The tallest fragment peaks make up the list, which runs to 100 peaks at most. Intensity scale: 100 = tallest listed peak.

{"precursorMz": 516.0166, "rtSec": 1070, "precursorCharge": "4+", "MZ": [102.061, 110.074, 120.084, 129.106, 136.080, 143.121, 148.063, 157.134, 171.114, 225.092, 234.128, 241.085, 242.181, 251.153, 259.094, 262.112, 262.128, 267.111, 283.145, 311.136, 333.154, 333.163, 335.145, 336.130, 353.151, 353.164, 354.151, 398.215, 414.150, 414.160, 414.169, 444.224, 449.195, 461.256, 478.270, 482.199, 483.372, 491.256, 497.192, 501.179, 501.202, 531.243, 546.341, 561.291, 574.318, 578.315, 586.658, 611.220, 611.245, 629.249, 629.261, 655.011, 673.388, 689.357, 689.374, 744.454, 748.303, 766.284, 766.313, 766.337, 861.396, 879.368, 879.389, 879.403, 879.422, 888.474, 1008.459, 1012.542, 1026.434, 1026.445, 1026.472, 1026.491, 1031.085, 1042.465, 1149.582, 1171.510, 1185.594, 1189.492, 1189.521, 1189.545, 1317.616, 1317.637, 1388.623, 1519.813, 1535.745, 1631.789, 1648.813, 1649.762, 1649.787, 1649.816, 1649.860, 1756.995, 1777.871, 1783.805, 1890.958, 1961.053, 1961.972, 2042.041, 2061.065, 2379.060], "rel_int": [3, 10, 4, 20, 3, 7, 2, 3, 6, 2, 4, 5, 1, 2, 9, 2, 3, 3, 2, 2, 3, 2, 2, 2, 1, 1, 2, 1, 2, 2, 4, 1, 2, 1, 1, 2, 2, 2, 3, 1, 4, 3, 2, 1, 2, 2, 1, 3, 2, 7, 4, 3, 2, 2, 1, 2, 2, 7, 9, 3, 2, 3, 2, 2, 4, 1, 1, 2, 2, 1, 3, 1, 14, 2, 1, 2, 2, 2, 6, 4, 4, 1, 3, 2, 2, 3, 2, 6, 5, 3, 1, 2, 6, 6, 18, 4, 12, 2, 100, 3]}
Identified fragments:
110.074,imm(H)
143.121,a2
148.063,y1
171.114,b2
259.094,y2-H2O
333.154,int(NFA)
335.145,int(HQS-H2O)
353.151,int(HQS)
398.215,int(FLH)
414.160,y3
461.256,int(KNFA)
478.270,b12+++
482.199,int(QSHE)
491.256,y16++++
501.202,y4
611.245,y5-H2O
629.249,y5
673.388,b6
744.454,b7
748.303,y6-H2O
766.313,y6
861.396,y7-H2O
879.389,y7
1008.459,y8-H2O
1026.472,y8
1171.510,y9-H2O
1189.521,y9
1317.616,y10
1388.623,y11
1535.745,y12
1631.789,y13-H2O
1649.762,y13
1777.871,y14
1890.958,y15
1961.972,y16
2061.065,p
Interpretation: VALKNFAKYFLHQSHEE
Confidence in the match: almost certain, 99%
PTMs: none | Mass error: -5.2 ppm | Bond coverage: 15 of 16 | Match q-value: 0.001 | Protein: Ferritin heavy chain (FTH1, P02794) | Organism: Homo sapiens | Observed mass: 2060.037 Da | Order taken from the database: H15-E16

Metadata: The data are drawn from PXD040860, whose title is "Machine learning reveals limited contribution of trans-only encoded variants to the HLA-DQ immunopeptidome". The sample was obtained from Homo sapiens. Recorded for this sample: run type: fraction series; strain: IHW09072; material: HLA-homozygous B lymphoblastoid cells; medium: RPMI with 15% fetal bovine serum and sodium pyruvate; extract: HLA-DQ-bound peptides (SPVL3 antibody affinity eluate); fraction: RP-HPLC fraction 24. Which protease was used? None; the peptides were measured undigested. The peptides were measured on TripleTOF 5600.